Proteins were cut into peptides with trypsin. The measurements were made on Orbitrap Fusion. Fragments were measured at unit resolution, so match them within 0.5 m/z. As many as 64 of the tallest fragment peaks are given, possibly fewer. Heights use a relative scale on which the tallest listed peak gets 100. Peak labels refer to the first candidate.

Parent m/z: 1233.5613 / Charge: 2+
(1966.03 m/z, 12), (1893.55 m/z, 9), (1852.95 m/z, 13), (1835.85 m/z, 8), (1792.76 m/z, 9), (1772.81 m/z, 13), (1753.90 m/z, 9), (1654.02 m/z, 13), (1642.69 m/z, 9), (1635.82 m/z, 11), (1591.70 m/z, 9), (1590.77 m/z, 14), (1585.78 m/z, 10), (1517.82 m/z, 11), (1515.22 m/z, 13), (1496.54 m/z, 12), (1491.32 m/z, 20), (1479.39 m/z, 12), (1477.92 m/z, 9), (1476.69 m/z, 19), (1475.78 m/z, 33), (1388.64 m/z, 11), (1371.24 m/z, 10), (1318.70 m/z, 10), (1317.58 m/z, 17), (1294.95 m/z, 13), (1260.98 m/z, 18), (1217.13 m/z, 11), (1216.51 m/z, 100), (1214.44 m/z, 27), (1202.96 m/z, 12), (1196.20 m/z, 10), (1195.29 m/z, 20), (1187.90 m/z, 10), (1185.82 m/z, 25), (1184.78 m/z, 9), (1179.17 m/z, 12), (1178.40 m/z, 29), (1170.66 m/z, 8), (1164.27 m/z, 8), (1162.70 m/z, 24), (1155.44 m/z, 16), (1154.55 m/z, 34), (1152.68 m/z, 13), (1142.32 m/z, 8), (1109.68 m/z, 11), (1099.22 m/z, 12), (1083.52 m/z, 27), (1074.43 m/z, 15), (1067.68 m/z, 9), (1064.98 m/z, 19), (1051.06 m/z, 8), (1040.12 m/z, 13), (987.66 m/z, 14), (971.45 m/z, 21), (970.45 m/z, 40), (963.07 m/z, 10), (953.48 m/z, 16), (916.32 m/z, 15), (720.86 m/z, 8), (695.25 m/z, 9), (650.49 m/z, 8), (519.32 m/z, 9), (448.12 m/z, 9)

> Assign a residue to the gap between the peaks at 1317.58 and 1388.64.
The match is alanine (A): gap 71.06, residue mass 71.04.

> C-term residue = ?
Arginine (R)

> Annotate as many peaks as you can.
| m/z | ion |
|---|---|
| 970.45 | y8+ |
| 1083.52 | y9+ +I |
| 1154.55 | y10+ +A |
| 1317.58 | y11+ +Y |
| 1388.64 | y12+ +A |
| 1475.78 | y13+ +S |
| 1590.77 | y14+ +D |
| 1753.90 | y15+ +Y |
| 1852.95 | y16+ +V |
| 1966.03 | y17+ +I |
| 1040.12 | y18++ +I |
| 953.48 | y8-NH3+ |
| 650.49 | y11-H2O++ |
| 1835.85 | y16-NH3+ |
| 1772.81 | b16-H2O+ |
| 971.45 | y8+ iso1 |
| 1155.44 | y10+ iso1 |
| 1318.70 | y11+ iso1 |
| 1476.69 | y13+ iso1 |
| 1591.70 | y14+ iso1 |

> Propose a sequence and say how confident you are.
ENGSIIVYDSAYAIYMSDDSPR
Match probability: 99%

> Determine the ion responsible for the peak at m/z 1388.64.
The m/z 1388.64 peak is y12+, meaning the last 12 residues (AYAIYMSDDSPR), charge 1+.

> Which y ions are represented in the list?
y8, y9, y10, y11, y12, y13, y14, y15, y16, y17 and y18.